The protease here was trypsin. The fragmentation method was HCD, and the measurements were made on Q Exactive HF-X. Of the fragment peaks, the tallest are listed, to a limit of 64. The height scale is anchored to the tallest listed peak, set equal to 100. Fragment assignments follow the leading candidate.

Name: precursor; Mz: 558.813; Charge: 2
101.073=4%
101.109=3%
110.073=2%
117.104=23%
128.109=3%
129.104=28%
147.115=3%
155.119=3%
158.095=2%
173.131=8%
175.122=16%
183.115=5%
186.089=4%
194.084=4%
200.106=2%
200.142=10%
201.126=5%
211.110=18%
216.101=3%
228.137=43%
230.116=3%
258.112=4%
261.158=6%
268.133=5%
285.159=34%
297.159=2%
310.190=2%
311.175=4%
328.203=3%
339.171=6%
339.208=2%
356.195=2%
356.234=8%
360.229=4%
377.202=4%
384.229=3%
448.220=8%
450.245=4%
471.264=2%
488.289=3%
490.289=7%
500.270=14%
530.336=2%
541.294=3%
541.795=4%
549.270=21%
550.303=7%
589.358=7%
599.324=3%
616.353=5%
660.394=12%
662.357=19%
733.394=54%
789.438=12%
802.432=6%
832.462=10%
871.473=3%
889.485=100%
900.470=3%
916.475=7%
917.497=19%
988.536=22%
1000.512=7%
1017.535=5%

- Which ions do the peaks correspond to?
  175.12 is y1 +R, 448.22 is y4 +GSE, 549.27 is y5 +T, 662.36 is y6 +L, 733.39 is y7 +A, 832.46 is y8 +V, 889.49 is y9 +G, 228.14 is b2 +VQ, 285.16 is b3 +G, 384.23 is b4 +V, 158.10 is y1-NH3, 871.47 is y9-H2O, 1000.51 is y10-NH3, 500.27 is y10-H2O^2, 211.11 is b2-NH3, 268.13 is b3-NH3, 200.14 is a2, 356.23 is a4, 550.30 is precursor-NH3^2, 186.09 is int QG, 356.20 is int QGVA, 101.07 is Imm-Q

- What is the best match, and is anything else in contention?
  VQGVALTGSER
Reliability: 0.99
Probably mixed in: VTNWQQVGGK (2+, m/z 558.80): 147.12 is y1, 201.13 is b2, 261.16 is y3, 360.23 is y4, 488.29 is y5, 616.35 is y6, 802.43 is y7, 916.48 is y8